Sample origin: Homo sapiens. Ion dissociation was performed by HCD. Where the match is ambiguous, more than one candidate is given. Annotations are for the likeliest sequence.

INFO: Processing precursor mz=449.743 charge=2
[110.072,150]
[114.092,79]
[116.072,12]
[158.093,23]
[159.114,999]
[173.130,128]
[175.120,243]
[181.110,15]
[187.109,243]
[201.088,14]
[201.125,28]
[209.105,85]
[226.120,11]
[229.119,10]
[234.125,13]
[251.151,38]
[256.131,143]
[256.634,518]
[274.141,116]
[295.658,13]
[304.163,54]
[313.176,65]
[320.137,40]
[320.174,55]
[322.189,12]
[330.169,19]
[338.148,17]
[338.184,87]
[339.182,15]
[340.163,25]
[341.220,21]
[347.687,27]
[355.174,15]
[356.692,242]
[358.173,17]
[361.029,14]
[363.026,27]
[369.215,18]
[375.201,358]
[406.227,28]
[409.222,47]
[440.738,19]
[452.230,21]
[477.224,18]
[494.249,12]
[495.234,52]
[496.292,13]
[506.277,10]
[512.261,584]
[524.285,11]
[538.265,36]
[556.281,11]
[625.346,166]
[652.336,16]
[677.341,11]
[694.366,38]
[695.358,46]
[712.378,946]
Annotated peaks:
y1+ +R 175.120
y2+ +E 304.163
y3+ +A 375.201
y4+ +H 512.261
y4++ 256.634
y5+ +L 625.346
y5++ 313.176
y6+ +S 712.378
y6++ 356.692
y7++ +V 406.227
b2+ +SV 187.109
b3+ +S 274.141
b5+ +LH 524.285
y1-NH3+ 158.093
y3-NH3+ 358.173
y4-H2O+ 494.249
y4-NH3+ 495.234
y6-H2O+ 694.366
y6-NH3+ 695.358
y6-H2O++ 347.687
b3-H2O+ 256.131
b4-H2O+ 369.215
b5-H2O+ 506.277
a2+ 159.114
a5+ 496.292
precursor-H2O++ 440.738
internal SL-CO 173.130
internal HA-CO 181.110
internal AE 201.088
internal SL 201.125
internal HA 209.105
internal LH 251.151
internal HAE-H2O 320.137
internal SLH-H2O 320.174
internal LHA 322.189
internal HAE 338.148
internal SLH 338.184
internal SLHA 409.222
imm. H 110.072
Suggested sequence: SVSLHAER (confidence 0.99)
Modified residues: none
Elemental formula: C37H63N13O13
Protein: piRNA biogenesis protein EXD1 (EXD1, Q8NHP7)
Protein's organism: Homo sapiens
Observed mass: 897.471 Da
Stretches of unproven order: none